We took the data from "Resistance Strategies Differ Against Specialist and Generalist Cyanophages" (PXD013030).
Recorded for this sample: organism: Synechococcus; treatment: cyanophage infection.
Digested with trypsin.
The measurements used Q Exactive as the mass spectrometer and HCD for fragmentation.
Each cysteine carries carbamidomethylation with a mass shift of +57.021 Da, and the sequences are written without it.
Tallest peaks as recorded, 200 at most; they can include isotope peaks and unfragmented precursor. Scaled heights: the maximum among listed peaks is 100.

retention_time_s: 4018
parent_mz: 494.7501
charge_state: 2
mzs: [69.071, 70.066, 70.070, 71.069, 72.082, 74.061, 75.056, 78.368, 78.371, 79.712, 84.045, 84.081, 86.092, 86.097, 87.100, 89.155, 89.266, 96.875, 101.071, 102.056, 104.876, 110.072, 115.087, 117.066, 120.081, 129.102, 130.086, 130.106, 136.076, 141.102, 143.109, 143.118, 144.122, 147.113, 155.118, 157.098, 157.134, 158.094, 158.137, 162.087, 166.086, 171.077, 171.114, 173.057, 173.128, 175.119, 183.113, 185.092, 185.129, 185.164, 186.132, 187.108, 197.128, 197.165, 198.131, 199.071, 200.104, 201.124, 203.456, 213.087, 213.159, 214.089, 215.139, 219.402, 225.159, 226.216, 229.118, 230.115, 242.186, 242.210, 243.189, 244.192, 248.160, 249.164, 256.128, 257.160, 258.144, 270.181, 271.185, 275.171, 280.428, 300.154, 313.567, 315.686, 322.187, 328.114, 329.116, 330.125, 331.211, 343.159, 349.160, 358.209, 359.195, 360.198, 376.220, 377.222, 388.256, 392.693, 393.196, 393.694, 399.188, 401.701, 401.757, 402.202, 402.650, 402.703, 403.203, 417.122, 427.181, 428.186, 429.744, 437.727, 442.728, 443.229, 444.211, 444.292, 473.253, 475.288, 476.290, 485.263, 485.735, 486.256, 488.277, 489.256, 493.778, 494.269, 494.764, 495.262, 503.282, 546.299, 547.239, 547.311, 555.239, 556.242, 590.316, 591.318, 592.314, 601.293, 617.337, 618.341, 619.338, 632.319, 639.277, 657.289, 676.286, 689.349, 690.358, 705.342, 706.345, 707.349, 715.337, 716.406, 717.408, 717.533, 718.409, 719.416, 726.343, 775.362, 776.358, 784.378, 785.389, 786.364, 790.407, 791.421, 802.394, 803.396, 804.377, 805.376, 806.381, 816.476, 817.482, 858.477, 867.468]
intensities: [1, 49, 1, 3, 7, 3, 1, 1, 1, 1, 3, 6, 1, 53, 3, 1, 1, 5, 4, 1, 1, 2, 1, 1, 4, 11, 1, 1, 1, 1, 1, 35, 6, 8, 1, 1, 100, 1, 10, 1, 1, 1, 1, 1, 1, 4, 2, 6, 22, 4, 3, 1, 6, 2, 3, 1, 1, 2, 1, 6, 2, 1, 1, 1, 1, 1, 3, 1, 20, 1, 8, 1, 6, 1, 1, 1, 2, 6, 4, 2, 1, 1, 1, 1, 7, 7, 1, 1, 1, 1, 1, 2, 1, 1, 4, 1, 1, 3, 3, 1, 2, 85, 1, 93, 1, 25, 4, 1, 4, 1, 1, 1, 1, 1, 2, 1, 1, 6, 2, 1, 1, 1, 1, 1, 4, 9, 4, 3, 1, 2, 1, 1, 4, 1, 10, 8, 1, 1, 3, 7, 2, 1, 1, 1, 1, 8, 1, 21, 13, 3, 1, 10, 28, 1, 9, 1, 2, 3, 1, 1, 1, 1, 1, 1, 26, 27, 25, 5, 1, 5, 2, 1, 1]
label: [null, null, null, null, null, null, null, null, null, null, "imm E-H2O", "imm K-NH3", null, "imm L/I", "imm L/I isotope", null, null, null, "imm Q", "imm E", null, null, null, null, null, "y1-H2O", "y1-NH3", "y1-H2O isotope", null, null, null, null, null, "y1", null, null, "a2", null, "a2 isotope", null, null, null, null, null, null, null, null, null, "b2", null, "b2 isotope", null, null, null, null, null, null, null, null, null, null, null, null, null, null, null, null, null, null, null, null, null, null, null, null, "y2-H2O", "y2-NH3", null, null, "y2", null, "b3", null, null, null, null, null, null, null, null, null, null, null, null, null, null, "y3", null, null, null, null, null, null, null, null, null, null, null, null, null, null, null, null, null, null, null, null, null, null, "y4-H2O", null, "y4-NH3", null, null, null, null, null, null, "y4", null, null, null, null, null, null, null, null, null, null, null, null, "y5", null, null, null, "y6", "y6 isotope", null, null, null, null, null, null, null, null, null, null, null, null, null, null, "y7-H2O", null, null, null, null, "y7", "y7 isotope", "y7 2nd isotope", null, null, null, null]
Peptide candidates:
* ALDGEDIQK [98%]
Elemental formula: C41H69N11O17 | Monoisotopic mass: 987.4873 Da | Precursor mass error: -1.7 ppm | Matched intensity: 28% | Bonds covered: 7 of 8 | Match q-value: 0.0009 | Neutral mass: 987.486 Da | Residues the ladder does not order: A1-L2